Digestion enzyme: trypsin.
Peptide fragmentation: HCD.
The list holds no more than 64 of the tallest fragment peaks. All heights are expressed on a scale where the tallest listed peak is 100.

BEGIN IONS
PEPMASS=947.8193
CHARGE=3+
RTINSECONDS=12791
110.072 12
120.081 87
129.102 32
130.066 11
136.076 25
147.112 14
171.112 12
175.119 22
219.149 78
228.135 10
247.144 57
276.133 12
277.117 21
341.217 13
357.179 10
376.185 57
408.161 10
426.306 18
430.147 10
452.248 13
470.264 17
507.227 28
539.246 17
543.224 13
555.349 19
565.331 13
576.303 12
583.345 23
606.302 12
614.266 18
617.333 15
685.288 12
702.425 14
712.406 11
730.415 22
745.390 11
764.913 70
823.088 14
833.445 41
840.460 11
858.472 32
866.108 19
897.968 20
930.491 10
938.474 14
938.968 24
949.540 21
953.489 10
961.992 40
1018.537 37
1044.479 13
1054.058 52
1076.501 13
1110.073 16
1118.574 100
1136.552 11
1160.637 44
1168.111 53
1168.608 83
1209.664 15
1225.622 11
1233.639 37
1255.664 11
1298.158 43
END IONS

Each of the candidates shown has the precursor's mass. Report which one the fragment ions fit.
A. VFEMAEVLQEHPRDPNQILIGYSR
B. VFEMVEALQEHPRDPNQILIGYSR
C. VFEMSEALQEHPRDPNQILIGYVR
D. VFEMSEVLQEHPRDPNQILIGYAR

Answer: B

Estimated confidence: 0.99
Peak identities: 110.07 is Imm-H, 120.08 is Imm-F, 136.08 is Imm-Y, 171.11 is int IG, 175.12 is y1, 219.15 is a2, 247.14 is b2, 277.12 is int FE, 376.19 is b3, 408.16 is int FEM, 507.23 is b4, 606.30 is b5, 764.91 is y13²⁺, 833.45 is y14²⁺, 897.97 is y15²⁺, 949.54 is y8, 953.49 is y16-NH3²⁺, 961.99 is y16²⁺, 1018.54 is y17²⁺, 1054.06 is y18²⁺, 1110.07 is y19-NH3²⁺, 1118.57 is y19²⁺, 1160.64 is y10, 1168.11 is y20²⁺, 1168.61 is y20²⁺ 13C, 1233.64 is y21²⁺, 1298.16 is y22²⁺